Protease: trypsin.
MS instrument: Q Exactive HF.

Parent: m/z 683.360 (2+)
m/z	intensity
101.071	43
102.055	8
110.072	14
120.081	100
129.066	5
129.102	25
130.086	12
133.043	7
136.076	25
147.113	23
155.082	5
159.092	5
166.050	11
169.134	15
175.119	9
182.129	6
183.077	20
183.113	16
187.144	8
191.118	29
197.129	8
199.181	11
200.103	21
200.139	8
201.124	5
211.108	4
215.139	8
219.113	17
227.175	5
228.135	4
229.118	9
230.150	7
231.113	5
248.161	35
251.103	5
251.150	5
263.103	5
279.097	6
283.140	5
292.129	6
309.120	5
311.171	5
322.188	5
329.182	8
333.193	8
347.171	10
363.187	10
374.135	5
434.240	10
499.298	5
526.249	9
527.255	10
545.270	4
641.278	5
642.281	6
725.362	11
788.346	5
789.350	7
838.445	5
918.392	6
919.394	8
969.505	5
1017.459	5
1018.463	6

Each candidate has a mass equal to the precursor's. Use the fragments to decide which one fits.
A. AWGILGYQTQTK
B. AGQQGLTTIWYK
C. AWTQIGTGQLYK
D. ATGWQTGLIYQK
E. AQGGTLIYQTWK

E (AQGGTLIYQTWK). b and y ions matched in the spectrum: 2 for A, 2 for B, 1 for C, 1 for D and 6 for E.

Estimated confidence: 99%
Identified fragments: {"101.07": "imm. Q", "129.10": "y1-H2O+", "130.09": "y1-NH3+", "136.08": "imm. Y", "147.11": "y1+", "159.09": "imm. W", "183.08": "b2-NH3+", "200.10": "b2+", "329.18": "int. GGTL", "333.19": "y2+", "434.24": "y3+", "545.27": "y4-NH3+", "725.36": "y5+", "838.45": "y6+"}